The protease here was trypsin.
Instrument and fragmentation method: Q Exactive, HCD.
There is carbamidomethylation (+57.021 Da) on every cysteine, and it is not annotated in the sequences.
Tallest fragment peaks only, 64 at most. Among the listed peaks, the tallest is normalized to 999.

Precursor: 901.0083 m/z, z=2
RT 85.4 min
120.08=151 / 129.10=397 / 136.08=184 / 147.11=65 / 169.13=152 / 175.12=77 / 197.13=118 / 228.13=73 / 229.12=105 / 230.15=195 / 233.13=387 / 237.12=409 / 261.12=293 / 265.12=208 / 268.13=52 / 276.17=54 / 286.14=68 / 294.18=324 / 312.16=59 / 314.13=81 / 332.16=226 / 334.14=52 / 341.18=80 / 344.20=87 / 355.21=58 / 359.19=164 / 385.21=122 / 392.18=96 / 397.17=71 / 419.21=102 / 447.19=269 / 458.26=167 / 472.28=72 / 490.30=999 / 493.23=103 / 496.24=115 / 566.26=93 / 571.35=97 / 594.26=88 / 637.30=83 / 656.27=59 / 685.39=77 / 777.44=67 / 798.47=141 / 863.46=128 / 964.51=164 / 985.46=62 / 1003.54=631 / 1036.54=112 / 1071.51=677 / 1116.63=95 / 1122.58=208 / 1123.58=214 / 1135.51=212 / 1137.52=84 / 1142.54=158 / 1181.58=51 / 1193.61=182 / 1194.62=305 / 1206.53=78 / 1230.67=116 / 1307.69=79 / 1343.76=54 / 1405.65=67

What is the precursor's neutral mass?
1800.002 Da, i.e. (m/z − 1.00728) × 2.

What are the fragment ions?
- 147.11: y1
- 294.18: y2
- 490.30: y4
- 777.44: y7
- 1003.54: y9
- 1116.63: y10
- 1230.67: y11
- 1343.76: y12
- 230.15: b2
- 359.19: b3
- 458.26: b4
- 571.35: b5
- 685.39: b6
- 798.47: b7
- 129.10: y1-18
- 276.17: y2-18
- 341.18: b3-18
- 314.13: internal PES
- 344.20: internal PVF
- 385.21: internal STVP
- 120.08: imm F

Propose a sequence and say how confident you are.
TKEVINIPESTVPVFK - 99%
Likely also present: TYLDIASATGASTATISR [z=2] - y1 175.12, b2 265.12, b4 493.23, y9 863.46, y10 964.51, y12 1122.58, y13 1193.61